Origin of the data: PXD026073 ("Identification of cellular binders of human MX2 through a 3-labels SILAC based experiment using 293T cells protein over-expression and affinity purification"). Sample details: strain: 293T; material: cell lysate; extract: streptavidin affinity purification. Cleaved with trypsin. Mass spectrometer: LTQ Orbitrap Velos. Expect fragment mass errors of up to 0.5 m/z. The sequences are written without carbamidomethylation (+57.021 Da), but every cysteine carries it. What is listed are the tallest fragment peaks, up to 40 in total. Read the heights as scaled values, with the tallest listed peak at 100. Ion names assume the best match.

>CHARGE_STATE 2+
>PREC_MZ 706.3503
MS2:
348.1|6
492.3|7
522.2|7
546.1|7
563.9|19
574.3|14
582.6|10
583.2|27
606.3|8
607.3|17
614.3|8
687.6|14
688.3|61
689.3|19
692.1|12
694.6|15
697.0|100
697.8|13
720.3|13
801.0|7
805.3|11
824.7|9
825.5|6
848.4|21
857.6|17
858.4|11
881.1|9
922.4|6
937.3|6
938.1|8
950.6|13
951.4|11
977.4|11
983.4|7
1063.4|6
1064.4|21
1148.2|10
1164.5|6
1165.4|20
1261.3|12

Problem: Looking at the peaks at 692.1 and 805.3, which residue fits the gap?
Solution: Gap: 113.2 | Match: leucine or isoleucine (L/I) | Residue mass: 113.1

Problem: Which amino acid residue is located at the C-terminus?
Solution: Residue: lysine (K).

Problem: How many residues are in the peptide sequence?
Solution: The peptide has 12 residues.

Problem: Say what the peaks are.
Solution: 492.3 y4 | 607.3 y5 +D | 720.3 y6 +L | 848.4 y7 +Q | 977.4 y8 +E | 1064.4 y9 +S | 1165.4 y10 +T | 583.2 y10++ | 348.1 b3 +DMT | 563.9 b5 +SE | 692.1 b6 +Q | 805.3 b7 +L | 1148.2 b10 +DDI | 1261.3 b11 +L | 574.3 y10-H2O++ | 546.1 b5-H2O | 697.0 precursor-H2O++

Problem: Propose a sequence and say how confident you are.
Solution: DMTSEQLDDILK[Label:2H(4)] - 0.99

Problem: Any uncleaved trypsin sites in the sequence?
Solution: It has none.